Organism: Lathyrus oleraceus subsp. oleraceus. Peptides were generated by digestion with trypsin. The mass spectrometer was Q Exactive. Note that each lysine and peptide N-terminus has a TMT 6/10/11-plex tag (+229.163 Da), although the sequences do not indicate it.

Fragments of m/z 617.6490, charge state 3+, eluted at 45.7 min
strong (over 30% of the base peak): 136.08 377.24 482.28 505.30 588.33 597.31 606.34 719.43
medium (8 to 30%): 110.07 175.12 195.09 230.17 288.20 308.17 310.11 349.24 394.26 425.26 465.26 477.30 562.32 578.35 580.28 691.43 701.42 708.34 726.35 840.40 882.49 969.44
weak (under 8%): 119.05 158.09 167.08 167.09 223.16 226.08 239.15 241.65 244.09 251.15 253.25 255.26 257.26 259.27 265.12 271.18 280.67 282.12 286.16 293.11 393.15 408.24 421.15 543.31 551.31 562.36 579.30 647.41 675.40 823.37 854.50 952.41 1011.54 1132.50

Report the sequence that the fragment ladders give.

The 3+ precursor ion, m/z 617.6490, has neutral mass 1849.925 Da.

Reading the y ions from the C-terminus, with water plus a proton (19.018) as the start:
y1 175.12: +156.10 = R
y2 288.20: +113.08 = L/I
y3 425.26: +137.06 = H
y4 482.28: +57.02 = G
y5 597.31: +115.03 = tentatively D
y6 726.35: +129.04 = E
y7 840.40: +114.05 = N
y8 969.44: +129.04 = E
y9 1132.50: +163.06 = Y
Going from the last y ion to the whole peptide (MH+): 718.43 = an open gap

b series read N-terminus first; origin at a proton (1.007):
b1 377.24: +376.23 = F with the terminal +229.16
b2 505.30: +128.06 = Q
b3 606.34: +101.04 = T
b4 719.43: +113.09 = L/I
b5 882.49: +163.06 = Y
b6 1011.54: +129.05 = E

The steps fix FQTLYENE<gap 115.03>GHLR, where a mass stands for residues that they leave open. I and L are not distinguished.

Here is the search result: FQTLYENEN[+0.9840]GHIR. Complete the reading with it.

115.03 = N[+0.9840] (calculated 115.027)
Its calculated mass is 1849.916 Da, and the precursor gives 1849.925.

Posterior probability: 0.99
Fragment annotation: 175.12 y(1), 288.20 y(2), 425.26 y(3), 482.28 y(4), 241.65 y(4)++, 597.31 y(5), 726.35 y(6), 840.40 y(7), 969.44 y(8), 1132.50 y(9), 377.24 b(1), 505.30 b(2), 606.34 b(3), 719.43 b(4), 882.49 b(5), 1011.54 b(6), 158.09 y(1)-NH3, 271.18 y(2)-NH3, 408.24 y(3)-NH3, 465.26 y(4)-NH3, 580.28 y(5)-NH3, 708.34 y(6)-H2O, 823.37 y(7)-NH3, 952.41 y(8)-NH3, 588.33 b(3)-H2O, 701.42 b(4)-H2O, 349.24 a(1), 477.30 a(2), 578.35 a(3), 691.43 a(4), 854.50 a(5), 167.09 internal GH-CO, 195.09 internal GH, 223.16 internal HI-CO, 226.08 internal EN-H2O, 244.09 internal EN, 251.15 internal HI, 265.12 internal YE-CO, 293.11 internal YE, 308.17 internal GHI, 310.11 internal N[+0.9840]GH, 110.07 H immonium, 136.08 Y immonium, 230.17 tag ion